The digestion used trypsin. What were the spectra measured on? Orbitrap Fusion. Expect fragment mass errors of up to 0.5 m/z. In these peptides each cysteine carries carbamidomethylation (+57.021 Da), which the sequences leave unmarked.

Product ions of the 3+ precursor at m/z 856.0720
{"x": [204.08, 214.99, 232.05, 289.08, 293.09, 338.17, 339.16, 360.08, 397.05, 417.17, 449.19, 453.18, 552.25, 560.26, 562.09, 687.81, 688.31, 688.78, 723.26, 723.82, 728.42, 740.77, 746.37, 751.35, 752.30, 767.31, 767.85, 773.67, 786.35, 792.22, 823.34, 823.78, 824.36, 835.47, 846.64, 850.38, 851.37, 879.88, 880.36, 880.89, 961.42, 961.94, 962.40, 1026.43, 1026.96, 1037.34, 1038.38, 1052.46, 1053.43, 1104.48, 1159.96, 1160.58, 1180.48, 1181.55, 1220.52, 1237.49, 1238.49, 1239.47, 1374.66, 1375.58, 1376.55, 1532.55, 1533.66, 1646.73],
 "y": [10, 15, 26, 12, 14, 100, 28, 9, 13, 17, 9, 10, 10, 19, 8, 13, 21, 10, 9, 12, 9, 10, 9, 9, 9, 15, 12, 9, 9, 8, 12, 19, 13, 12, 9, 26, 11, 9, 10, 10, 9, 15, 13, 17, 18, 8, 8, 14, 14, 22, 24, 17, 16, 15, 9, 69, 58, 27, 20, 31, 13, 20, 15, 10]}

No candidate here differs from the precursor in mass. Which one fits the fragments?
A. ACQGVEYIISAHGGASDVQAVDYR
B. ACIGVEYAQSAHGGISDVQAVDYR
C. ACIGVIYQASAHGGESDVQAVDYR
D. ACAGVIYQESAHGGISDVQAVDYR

A
Matched b and y ions: 22 for A, 7 for B, 10 for C and 9 for D.

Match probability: 99%
Interpreted peaks: 338.17: y2+ | 453.18: y3+ | 552.25: y4+ | 751.35: y6+ | 850.38: y7+ | 1052.46: y9+ | 1180.48: y11+ | 1237.49: y12+ | 1374.66: y13+ | 688.31: y13++ | 723.82: y14++ | 1532.55: y15+ | 767.31: y15++ | 823.78: y16++ | 880.36: y17++ | 961.94: y18++ | 1026.43: y19++ | 232.05: b2+ | 360.08: b3+ | 417.17: b4+ | 1220.52: y12-NH3+ | 204.08: a2+ | 1104.48: b10-NH3+ or y21++ | 851.37: y7+ 13C | 1181.55: y11+ 13C | 1238.49: y12+ 13C | 1533.66: y15+ 13C